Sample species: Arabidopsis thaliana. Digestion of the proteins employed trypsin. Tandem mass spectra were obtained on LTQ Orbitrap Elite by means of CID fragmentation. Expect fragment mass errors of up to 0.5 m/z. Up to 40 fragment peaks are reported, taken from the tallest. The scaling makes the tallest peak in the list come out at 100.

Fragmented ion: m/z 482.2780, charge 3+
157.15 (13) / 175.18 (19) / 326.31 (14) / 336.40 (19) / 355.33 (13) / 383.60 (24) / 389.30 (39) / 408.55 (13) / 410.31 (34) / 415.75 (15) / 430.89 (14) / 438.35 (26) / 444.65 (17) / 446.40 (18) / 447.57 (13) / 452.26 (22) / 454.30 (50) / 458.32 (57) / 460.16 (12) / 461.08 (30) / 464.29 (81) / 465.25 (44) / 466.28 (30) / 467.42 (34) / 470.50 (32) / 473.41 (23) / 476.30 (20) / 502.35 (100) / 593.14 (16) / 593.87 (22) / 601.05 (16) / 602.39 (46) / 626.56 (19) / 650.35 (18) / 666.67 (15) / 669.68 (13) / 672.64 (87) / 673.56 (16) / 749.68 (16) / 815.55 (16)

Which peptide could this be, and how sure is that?
IKLGDVM[Oxidation]GILNQK, 99%

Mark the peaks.
* 389.30 = y3
* 502.35 = y4
* 672.64 = y6
* 410.31 = y7++
* 460.16 = y8++
* 602.39 = y11++
* 666.67 = y12++
* 355.33 = b3
* 626.56 = b6
* 415.75 = b8++
* 650.35 = b12++
* 673.56 = y6 M+1

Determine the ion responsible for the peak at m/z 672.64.
m/z: 672.64 | Ion: y6 | Description: the last 6 residues (GILNQK), charge 1+

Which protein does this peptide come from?
Large ribosomal subunit protein bL19cz (At4g17560, Q8W463), residues 109 to 121 (not unique: other genes encoding it, 1).